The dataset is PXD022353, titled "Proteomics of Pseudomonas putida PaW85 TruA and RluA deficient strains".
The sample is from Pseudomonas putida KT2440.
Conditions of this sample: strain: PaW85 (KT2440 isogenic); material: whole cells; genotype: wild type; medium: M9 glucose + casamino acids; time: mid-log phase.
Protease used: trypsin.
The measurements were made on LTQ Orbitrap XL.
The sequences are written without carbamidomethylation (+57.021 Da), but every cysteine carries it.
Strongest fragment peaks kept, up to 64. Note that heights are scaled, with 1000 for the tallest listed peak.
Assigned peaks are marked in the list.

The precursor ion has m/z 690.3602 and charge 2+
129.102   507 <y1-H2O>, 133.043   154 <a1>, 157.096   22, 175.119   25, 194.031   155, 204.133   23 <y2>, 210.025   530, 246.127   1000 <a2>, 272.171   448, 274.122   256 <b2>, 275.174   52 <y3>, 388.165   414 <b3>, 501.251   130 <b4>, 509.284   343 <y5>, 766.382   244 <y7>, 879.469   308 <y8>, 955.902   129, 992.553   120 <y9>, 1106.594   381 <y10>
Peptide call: CINLLEQPHAGK
Certainty: confident, 99%
Monoisotopic mass: 1378.7027 Da; Bonds covered: 7 of 11; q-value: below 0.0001; Source protein: Histidine lysine / arginine / ornithine ABC transporter-ATP binding subunit (hisP, Q88EI0); Protein's organism: Pseudomonas putida; Measured neutral mass: 1378.706 Da; Order not shown by the fragments: C1-I2, E6-Q7, P8-H9, G11-K12